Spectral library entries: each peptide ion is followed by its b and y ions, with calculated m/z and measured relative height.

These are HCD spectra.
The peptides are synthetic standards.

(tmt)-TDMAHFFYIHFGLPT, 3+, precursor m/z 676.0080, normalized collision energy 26
217.118 (1000) <y2>
330.202 (40) <y3>
393.194 (320) <b5^2>
446.245 (60) <b2>
466.729 (180) <b6^2>
534.292 (30) <y5>
540.263 (90) <b7^2>
577.285 (20) <b3>
621.794 (120) <b8^2>
648.322 (150) <b4>
671.351 (20) <y6>
678.336 (90) <b9^2>
689.851 (30) <y11^2>
746.866 (180) <b10^2>
785.381 (50) <b5>
820.400 (80) <b11^2>
848.911 (400) <b12^2>
905.453 (740) <b13^2>
947.499 (30) <y8>
1094.567 (80) <y9>
1241.635 (40) <y10>
1355.666 (40) <b9>

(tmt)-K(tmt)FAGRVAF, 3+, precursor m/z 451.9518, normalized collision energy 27
166.086 (130) <y1>
237.123 (60) <y2>
294.218 (90) <b1^2>
367.752 (50) <b2^2>
403.270 (1000) <b3^2>
431.781 (20) <b4^2>
509.832 (20) <b5^2>
549.314 (10) <y5>
620.352 (30) <y6>
767.420 (60) <y7>

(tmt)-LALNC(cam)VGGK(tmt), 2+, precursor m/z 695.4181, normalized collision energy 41
343.254 (1000) <b1>
376.276 (200) <y1>
414.291 (980) <b2>
433.297 (230) <y2>
490.319 (680) <y3>
527.375 (340) <b3>
589.387 (250) <y4>
641.418 (340) <b4>
749.418 (220) <y5>
801.449 (270) <b5>
863.461 (230) <y6>
900.517 (80) <b6>
957.539 (40) <b7>
976.545 (130) <y7>
1014.560 (40) <b8>
1047.582 (180) <y8>

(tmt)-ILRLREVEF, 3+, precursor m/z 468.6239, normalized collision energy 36
166.086 (1000) <y1>
306.723 (200) <b3^2>
343.254 (343) <b1>
441.316 (86) <b5^2>
456.338 (114) <b2>
505.837 (114) <b6^2>
531.309 (114) <y8^2>
619.893 (114) <b8^2>
792.425 (229) <y6>

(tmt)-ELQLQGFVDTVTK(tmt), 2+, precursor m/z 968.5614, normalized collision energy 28
359.213 (490) <b1>
376.276 (420) <y1>
472.297 (470) <b2>
477.323 (570) <y2>
576.392 (120) <y3>
600.355 (770) <b3>
677.440 (1000) <y4>
713.440 (580) <b4>
792.466 (380) <y5>
841.498 (640) <b5>
891.535 (370) <y6>
898.520 (230) <b6>
1038.603 (170) <y7>
1045.588 (290) <b7>
1095.625 (610) <y8>
1144.656 (240) <b8>
1223.683 (410) <y9>
1259.683 (620) <b9>
1336.767 (260) <y10>
1459.799 (120) <b11>
1464.826 (150) <y11>
1560.847 (90) <b12>
1577.910 (100) <y12>

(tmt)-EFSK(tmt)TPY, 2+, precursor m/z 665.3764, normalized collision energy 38
279.134 (350) <y2>
359.213 (660) <b1>
380.182 (70) <y3>
475.789 (500) <b4^2>
506.281 (230) <b2>
526.313 (1000) <b5^2>
574.839 (40) <b6^2>
593.313 (180) <b3>
737.440 (70) <y4>
824.472 (150) <y5>
950.571 (50) <b4>
971.540 (260) <y6>
1051.619 (50) <b5>

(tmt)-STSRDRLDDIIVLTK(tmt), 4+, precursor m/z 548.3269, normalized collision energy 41
311.509 (20) <b6^3>
317.202 (10) <b1>
376.276 (210) <y1>
387.546 (210) <b8^3>
388.709 (30) <b5^2>
418.250 (10) <b2>
425.888 (1000) <b9^3>
463.583 (120) <b10^3>
466.759 (20) <b6^2>
477.323 (430) <y2>
501.277 (80) <b11^3>
523.301 (10) <b7^2>
534.300 (20) <b12^3>
580.815 (90) <b8^2>
590.407 (270) <y3>
638.328 (490) <b9^2>
689.476 (130) <y4>
694.870 (140) <b10^2>
751.412 (90) <b11^2>
776.410 (20) <b5>
800.946 (20) <b12^2>
802.560 (20) <y5>
915.644 (10) <y6>

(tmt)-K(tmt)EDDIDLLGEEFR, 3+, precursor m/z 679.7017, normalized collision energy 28
322.187 (667) <y2>
416.252 (1000) <b3^2>
473.766 (1000) <b4^2>
587.821 (1000) <b6^2>
644.363 (333) <b7^2>
700.906 (333) <b8^2>
858.459 (667) <b11^2>

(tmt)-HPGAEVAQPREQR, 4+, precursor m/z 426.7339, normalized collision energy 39
175.119 (250) <y1>
184.118 (120) <b1^2>
232.645 (60) <b2^2>
261.155 (220) <b3^2>
296.674 (60) <b4^2>
303.178 (300) <y2>
343.191 (90) <y5^2>
361.195 (110) <b5^2>
367.229 (1000) <b1>
407.220 (30) <y6^2>
410.729 (10) <b6^2>
432.220 (60) <y3>
442.738 (130) <y7^2>
492.273 (200) <y8^2>
521.303 (50) <b3>
556.794 (90) <y9^2>
592.313 (130) <y10^2>
620.823 (360) <y11^2>
669.350 (140) <y12^2>
685.374 (50) <y5>
721.383 (50) <b5>
813.433 (10) <y6>
884.470 (20) <y7>

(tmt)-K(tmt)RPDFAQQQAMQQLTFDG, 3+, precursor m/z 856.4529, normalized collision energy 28
191.066 (89) <y2>
338.135 (211) <y3>
439.182 (178) <y4>
478.308 (167) <b4^2>
552.266 (89) <y5>
651.390 (122) <b7^2>
680.325 (56) <y6>
715.419 (111) <b8^2>
779.449 (400) <b9^2>
814.967 (744) <b10^2>
880.488 (922) <b11^2>
944.517 (1000) <b12^2>
955.609 (56) <b4>
1008.546 (967) <b13^2>
1065.088 (556) <b14^2>
1115.612 (289) <b15^2>

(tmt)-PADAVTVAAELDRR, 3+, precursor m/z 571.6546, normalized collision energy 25
166.114 (1000) <y2^2>
175.119 (90) <y1>
280.169 (50) <y4^2>
331.220 (60) <y2>
380.209 (10) <y6^2>
465.262 (10) <y8^2>
513.287 (90) <b3>
515.786 (10) <y9^2>
559.331 (10) <y4>
584.324 (40) <b4>
600.838 (130) <y11^2>
683.393 (40) <b5>
693.870 (10) <y13^2>
769.922 (70) <b13^2>
784.440 (30) <b6>
883.509 (10) <b7>
1154.625 (10) <b10>
1382.736 (100) <b12>